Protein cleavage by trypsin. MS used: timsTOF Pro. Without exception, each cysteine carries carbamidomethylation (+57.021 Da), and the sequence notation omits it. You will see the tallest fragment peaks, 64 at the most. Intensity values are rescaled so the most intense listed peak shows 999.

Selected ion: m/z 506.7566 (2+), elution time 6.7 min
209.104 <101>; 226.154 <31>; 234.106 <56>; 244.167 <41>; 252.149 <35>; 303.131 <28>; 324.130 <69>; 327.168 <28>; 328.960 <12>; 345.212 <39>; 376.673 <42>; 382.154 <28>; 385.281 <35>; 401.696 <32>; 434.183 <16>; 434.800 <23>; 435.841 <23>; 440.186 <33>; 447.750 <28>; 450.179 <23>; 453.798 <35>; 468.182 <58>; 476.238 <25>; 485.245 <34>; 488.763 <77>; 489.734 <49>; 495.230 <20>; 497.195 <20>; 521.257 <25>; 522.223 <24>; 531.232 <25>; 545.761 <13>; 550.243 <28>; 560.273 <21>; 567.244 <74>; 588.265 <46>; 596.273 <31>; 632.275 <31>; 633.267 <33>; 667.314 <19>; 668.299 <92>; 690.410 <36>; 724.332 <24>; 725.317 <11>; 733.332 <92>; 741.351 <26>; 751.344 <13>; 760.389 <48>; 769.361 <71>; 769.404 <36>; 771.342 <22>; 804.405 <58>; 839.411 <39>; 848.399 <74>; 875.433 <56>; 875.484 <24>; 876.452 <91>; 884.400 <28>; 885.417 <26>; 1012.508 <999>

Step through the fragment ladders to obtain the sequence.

The precursor is at m/z 506.7566, its charge is 2+, and its neutral mass is 1011.499 Da.

y ladder (C-terminus first), start = water + proton (19.018):
y2 244.167: +225.149 = maybe K + P; order not shown
y3 345.212: +101.045 = T
y 804.405: +459.193 = unidentified residues
y 875.433: +71.028 = A
Taking the last y ion from MH+ leaves 137.07 = H

The b series is read from the N-terminus and starts from a proton (1.007):
b2 209.104: +208.097 = maybe A + H; order not shown
b3 324.130: +115.026 = D
b5 468.182: +144.052 = maybe G + S; order not shown
b6 567.244: +99.062 = V
b7 668.299: +101.055 = T
b8 769.361: +101.062 = T
Subtracting water and the last b ion from MH+: 225.13 = maybe K + P; order not shown

Putting the steps together: HAD{144.052}VTT{225.149}. This is not a full sequence.

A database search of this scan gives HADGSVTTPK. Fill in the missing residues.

GS accounts for the 144.052 gap (calc. 144.053).
PK accounts for the 225.149 gap (calc. 225.148).
Calculated mass 1011.499 Da; observed 1011.499 Da.

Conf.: almost certain
Ion assignments: 1012.51: precursor+, 209.10: b2+, 668.30: b7+, 567.24: b6+, 848.40: b9-H2O+, 769.36: b8+, 324.13: b3+, 468.18: b5+, 804.41: y8+, 875.43: y9+, 244.17: y2+, 345.21: y3+, 440.19: a5+, 226.15: y2-H2O+, 741.35: a8+, 450.18: b5-H2O+, 751.34: b8-H2O+